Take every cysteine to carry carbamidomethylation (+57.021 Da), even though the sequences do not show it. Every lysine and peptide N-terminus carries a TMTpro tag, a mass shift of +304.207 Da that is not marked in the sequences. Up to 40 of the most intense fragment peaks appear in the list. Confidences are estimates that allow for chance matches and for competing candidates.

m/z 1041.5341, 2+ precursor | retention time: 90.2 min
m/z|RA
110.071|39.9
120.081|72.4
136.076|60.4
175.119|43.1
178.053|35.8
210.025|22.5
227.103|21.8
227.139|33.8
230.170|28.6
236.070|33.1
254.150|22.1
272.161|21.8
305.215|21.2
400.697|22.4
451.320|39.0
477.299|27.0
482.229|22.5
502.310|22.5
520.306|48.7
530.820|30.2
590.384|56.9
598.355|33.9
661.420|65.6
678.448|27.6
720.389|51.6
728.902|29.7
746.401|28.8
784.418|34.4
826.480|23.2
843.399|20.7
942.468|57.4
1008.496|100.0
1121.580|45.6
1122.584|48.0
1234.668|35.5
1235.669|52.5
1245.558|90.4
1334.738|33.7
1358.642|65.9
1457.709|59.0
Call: NTPEFDILVIGGGATGCG 75%
Measured neutral mass: 2081.054 Da
Ion assignments: 1008.496 is b6, 120.081 is Imm-F, 1235.669 is b8 isotope, 520.306 is b2, 1122.584 is b7 isotope, 1121.580 is b7, 1234.668 is b8, 236.070 is y2, 746.401 is b4, 305.215 is whole tag

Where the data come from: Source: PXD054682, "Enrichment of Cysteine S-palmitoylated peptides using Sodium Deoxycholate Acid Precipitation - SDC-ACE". The study's record names Acyrthosiphon pisum and Mus musculus. Experimental condition: material: tissue membrane protein fraction (pooled TMT mix of six tissues); tmt channels: kidney, heart, brain, liver, brown adipose tissue, white adipose tissue (2 replicates each), tissue mixture; extract: SDC-ACE enriched de-palmitoylated peptides; method: TMTpro labelling, high pH RP fractionation, Orbitrap Exploris 480, HCD; fraction: high pH fraction 04. Enzyme: trypsin. The experiment used HCD for fragmentation.